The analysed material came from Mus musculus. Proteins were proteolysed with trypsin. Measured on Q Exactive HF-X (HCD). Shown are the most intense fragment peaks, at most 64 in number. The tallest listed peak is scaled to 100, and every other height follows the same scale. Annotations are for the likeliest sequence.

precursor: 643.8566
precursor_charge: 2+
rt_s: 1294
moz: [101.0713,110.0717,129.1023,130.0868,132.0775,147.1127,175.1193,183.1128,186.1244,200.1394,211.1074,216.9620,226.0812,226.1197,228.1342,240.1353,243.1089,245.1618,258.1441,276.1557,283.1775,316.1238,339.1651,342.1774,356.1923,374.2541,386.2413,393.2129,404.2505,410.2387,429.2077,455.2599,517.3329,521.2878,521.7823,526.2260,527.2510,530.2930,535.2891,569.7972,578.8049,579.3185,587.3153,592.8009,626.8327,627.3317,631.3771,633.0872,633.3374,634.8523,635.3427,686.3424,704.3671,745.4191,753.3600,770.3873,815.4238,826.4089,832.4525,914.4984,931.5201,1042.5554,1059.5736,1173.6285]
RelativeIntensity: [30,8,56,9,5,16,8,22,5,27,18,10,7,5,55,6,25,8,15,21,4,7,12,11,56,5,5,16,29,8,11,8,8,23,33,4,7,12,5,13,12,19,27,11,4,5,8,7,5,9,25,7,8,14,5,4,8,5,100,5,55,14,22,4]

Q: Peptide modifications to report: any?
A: No modifications to list.

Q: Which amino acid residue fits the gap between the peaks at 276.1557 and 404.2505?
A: Here the gap is 128.0948, a match for lysine (K) with its residue mass of 128.0950.

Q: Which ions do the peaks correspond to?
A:
* 147.1127 = y1
* 276.1557 = y2
* 404.2505 = y3
* 517.3329 = y4
* 631.3771 = y5
* 745.4191 = y6
* 832.4525 = y7
* 931.5201 = y8
* 1059.5736 = y9
* 530.2930 = y9²⁺
* 1173.6285 = y10
* 587.3153 = y10²⁺
* 228.1342 = b2
* 356.1923 = b3
* 455.2599 = b4
* 129.1023 = y1-H2O
* 130.0868 = y1-NH3
* 258.1441 = y2-H2O
* 386.2413 = y3-H2O
* 815.4238 = y7-NH3
* 914.4984 = y8-NH3
* 1042.5554 = y9-NH3
* 521.2878 = y9-H2O²⁺
* 521.7823 = y9-NH3²⁺
* 578.8049 = y10-NH3²⁺
* 211.1074 = b2-NH3
* 339.1651 = b3-NH3
* 200.1394 = a2
* 634.8523 = p-H2O²⁺
* 635.3427 = p-NH3²⁺
* 243.1089 = internal NQ
* 316.1238 = internal SNN
* 342.1774 = internal NQV
* 429.2077 = internal NQVS
* 101.0713 = imm. Q

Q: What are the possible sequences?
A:
1. LNQVSNNIKEK (99%)

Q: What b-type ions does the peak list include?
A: b2, b3 and b4.